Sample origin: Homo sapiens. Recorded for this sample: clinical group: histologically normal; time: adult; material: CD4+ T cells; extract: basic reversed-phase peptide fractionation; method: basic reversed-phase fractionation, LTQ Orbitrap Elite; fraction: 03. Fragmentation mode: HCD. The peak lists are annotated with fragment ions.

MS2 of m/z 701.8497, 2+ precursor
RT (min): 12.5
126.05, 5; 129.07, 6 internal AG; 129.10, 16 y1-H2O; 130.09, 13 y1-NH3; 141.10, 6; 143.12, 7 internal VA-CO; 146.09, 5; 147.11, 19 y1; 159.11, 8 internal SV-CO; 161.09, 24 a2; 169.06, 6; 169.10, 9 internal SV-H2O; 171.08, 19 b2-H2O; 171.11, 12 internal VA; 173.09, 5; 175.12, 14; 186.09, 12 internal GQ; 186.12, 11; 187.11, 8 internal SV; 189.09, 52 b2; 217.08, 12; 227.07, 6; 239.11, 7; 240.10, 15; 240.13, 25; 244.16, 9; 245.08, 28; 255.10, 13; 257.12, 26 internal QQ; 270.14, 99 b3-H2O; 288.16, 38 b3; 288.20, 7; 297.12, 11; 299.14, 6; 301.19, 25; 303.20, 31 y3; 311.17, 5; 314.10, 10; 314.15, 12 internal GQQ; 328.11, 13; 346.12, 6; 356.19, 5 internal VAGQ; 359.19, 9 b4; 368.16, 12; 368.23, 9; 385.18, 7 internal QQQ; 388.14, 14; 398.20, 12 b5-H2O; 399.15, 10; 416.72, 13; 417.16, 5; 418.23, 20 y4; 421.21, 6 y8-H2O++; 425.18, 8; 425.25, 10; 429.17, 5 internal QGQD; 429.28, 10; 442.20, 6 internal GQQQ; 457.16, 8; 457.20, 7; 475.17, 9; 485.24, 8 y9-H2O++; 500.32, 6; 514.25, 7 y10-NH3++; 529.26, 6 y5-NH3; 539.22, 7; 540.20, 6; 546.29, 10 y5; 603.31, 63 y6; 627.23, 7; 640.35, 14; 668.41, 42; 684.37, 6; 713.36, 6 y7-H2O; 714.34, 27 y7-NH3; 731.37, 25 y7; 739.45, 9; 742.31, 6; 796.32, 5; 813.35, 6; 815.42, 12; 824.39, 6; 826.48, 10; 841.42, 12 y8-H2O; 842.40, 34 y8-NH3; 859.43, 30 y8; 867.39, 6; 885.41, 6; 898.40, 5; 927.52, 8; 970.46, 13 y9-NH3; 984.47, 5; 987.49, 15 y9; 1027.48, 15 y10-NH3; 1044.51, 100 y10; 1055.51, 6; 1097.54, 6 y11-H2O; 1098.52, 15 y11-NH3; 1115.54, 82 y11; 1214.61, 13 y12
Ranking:
1) TSVAGQQQGQDGVK [confident]
Formula: C56H95N19O23 | Theoretical neutral mass: 1401.6848 Da | Mass error: +0.0 ppm | Bond coverage: 11 of 13 | Observed mass: 1401.685 Da | Residues the ladder does not order: T1-S2, G12-V13